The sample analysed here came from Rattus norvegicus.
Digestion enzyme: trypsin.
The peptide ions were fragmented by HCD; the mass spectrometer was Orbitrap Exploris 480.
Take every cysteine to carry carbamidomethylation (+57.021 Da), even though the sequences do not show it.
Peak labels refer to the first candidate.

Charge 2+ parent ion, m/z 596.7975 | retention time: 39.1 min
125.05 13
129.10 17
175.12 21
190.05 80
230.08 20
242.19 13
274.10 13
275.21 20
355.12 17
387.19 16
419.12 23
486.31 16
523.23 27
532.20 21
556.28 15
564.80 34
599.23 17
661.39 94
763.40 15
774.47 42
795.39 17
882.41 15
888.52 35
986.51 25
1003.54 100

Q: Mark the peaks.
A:
129.10  y1-H2O
190.05  b1
230.08  internal-DN
242.19  internal-LK
274.10  internal-SDA
275.21  y2
355.12  b3-CH4SO
387.19  internal-LSDA
419.12  b3
532.20  b4
564.80  p-CH4SO^2
661.39  y6
774.47  y7
888.52  y8
986.51  y9-NH3
1003.54  y9

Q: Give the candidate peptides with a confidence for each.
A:
#1 (+42.01)-M(+15.99)DNLSDALKK | almost certain, 99%

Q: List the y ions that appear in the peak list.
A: y2, y6, y7, y8 and y9.

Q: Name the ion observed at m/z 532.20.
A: The peak at m/z 532.20 comes from b4, that is, the first 4 residues (MDNL), charge 1+.

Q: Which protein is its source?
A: Rap1 GTPase-GDP dissociation stimulator 1 (Rap1gds1, A0A0G2K1D2), residues 1 to 10.

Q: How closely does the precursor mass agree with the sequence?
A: Since the calculated m/z is 596.7975, the error works out to -0.1 ppm.